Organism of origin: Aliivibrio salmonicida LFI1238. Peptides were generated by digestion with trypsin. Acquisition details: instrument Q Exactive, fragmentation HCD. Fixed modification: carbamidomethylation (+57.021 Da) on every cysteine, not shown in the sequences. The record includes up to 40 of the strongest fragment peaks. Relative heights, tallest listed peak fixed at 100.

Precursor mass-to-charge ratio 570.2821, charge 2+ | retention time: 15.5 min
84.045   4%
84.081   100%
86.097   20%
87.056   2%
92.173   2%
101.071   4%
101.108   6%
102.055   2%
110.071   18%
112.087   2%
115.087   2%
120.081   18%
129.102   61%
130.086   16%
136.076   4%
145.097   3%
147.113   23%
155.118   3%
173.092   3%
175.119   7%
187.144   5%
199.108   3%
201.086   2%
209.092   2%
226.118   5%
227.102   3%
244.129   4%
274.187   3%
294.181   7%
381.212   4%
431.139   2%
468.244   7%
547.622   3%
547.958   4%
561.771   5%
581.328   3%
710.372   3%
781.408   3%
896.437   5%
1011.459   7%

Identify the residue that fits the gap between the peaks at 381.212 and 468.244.
gap=87.032; residue=serine (S); residue mass=87.032

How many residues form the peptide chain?
Number of residues: 10.

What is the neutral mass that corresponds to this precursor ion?
A neutral mass of 1138.550 Da follows from (m/z − 1.00728) × 2.

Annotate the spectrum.
84.05 [imm(E-H2O)]; 84.08 [imm(K-NH3)]; 86.10 [imm(L/I)]; 101.11 [a1]; 102.06 [imm(E)]; 120.08 [imm(F)]; 129.10 [y1-H2O]; 130.09 [y1-NH3]; 147.11 [y1]; 226.12 [b2-H2O]; 227.10 [b2-NH3]; 244.13 [b2]; 294.18 [y2]; 381.21 [y3]; 431.14 [int DDAE]; 468.24 [y4]; 561.77 [precursor-NH3 2+]; 581.33 [y5]; 710.37 [y6]; 781.41 [y7]; 896.44 [y8]; 1011.46 [y9]

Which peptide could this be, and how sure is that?
1. KDDAEISSFK	secure, 99%